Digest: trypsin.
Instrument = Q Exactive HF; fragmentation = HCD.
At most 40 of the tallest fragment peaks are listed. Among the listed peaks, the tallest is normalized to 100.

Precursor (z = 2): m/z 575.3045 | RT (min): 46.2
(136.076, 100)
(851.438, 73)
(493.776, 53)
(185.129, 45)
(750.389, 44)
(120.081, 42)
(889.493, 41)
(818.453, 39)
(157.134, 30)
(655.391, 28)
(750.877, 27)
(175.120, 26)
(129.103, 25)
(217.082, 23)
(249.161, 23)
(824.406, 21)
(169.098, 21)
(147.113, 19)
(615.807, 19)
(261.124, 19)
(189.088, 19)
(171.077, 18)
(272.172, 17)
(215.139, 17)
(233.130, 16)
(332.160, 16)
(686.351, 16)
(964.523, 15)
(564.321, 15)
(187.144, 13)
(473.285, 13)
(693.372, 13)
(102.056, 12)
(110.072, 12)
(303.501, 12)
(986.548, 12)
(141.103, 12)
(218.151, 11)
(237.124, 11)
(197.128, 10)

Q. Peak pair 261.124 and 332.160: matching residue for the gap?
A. Delta = 71.036; match: alanine (A) (residue mass 71.037).

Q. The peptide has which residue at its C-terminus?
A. R, that is, arginine.

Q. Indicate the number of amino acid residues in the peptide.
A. Residue count: 10.

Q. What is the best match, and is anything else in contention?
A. YPAYGNLVPR, probable, 90%

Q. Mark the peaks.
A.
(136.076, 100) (imm. Y)
(851.438, 73) (n/a)
(493.776, 53) (y9++)
(185.129, 45) (n/a)
(750.389, 44) (n/a)
(120.081, 42) (n/a)
(889.493, 41) (y8)
(818.453, 39) (y7)
(157.134, 30) (n/a)
(655.391, 28) (y6)
(750.877, 27) (n/a)
(175.120, 26) (y1)
(129.103, 25) (n/a)
(217.082, 23) (n/a)
(249.161, 23) (n/a)
(824.406, 21) (n/a)
(169.098, 21) (n/a)
(147.113, 19) (n/a)
(615.807, 19) (n/a)
(261.124, 19) (b2)
(189.088, 19) (n/a)
(171.077, 18) (n/a)
(272.172, 17) (y2)
(215.139, 17) (n/a)
(233.130, 16) (a2)
(332.160, 16) (b3)
(686.351, 16) (n/a)
(964.523, 15) (n/a)
(564.321, 15) (n/a)
(187.144, 13) (n/a)
(473.285, 13) (n/a)
(693.372, 13) (n/a)
(102.056, 12) (n/a)
(110.072, 12) (n/a)
(303.501, 12) (n/a)
(986.548, 12) (y9)
(141.103, 12) (n/a)
(218.151, 11) (n/a)
(237.124, 11) (n/a)
(197.128, 10) (n/a)

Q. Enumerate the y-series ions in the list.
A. y1, y2, y6, y7, y8 and y9.